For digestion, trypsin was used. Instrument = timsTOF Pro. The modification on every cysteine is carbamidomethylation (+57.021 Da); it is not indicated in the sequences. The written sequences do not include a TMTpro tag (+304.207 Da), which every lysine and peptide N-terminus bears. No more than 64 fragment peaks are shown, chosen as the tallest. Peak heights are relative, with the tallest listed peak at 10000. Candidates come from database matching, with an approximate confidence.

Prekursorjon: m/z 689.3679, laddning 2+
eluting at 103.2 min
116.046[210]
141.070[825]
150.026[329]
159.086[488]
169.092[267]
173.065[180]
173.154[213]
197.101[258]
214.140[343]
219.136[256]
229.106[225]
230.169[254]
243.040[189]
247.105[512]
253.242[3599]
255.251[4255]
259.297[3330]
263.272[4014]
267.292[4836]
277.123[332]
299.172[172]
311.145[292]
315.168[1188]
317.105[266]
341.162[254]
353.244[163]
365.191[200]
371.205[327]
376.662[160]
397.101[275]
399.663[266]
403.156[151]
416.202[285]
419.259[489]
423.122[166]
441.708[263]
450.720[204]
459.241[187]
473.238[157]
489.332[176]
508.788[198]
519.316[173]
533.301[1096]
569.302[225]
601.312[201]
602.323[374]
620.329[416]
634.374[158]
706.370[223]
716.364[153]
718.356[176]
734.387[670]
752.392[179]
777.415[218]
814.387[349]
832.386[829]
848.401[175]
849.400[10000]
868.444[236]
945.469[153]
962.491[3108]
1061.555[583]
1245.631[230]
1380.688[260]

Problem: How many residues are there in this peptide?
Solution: Peptide length = 10 residues.

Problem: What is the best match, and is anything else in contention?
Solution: NNSNDIVNAI
Match probability: 99%

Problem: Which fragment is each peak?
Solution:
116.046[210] [none]
141.070[825] [none]
150.026[329] [none]
159.086[488] [none]
169.092[267] [none]
173.065[180] [none]
173.154[213] [none]
197.101[258] [none]
214.140[343] [none]
219.136[256] [none]
229.106[225] [none]
230.169[254] [none]
243.040[189] [none]
247.105[512] [none]
253.242[3599] [none]
255.251[4255] [none]
259.297[3330] [none]
263.272[4014] [none]
267.292[4836] [none]
277.123[332] [none]
299.172[172] [y3-H2O]
311.145[292] [none]
315.168[1188] [none]
317.105[266] [none]
341.162[254] [none]
353.244[163] [none]
365.191[200] [none]
371.205[327] [none]
376.662[160] [none]
397.101[275] [none]
399.663[266] [none]
403.156[151] [none]
416.202[285] [none]
419.259[489] [b1]
423.122[166] [none]
441.708[263] [none]
450.720[204] [none]
459.241[187] [none]
473.238[157] [none]
489.332[176] [none]
508.788[198] [none]
519.316[173] [none]
533.301[1096] [b2]
569.302[225] [none]
601.312[201] [none]
602.323[374] [b3-H2O]
620.329[416] [b3]
634.374[158] [none]
706.370[223] [none]
716.364[153] [b4-H2O]
718.356[176] [none]
734.387[670] [b4]
752.392[179] [none]
777.415[218] [none]
814.387[349] [none]
832.386[829] [b5-NH3]
848.401[175] [none]
849.400[10000] [b5]
868.444[236] [none]
945.469[153] [b6-NH3]
962.491[3108] [b6]
1061.555[583] [b7]
1245.631[230] [none]
1380.688[260] [none]

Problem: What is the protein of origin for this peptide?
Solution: Nascent polypeptide-associated complex subunit alpha, muscle-specific form (I79_013472, G3HRM8), residues 281 to 290; number of other genes with the same peptide: 1.

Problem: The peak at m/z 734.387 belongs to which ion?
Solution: m/z 734.387 is assigned as b4, that is, the first 4 residues (NNSN), charge 1+.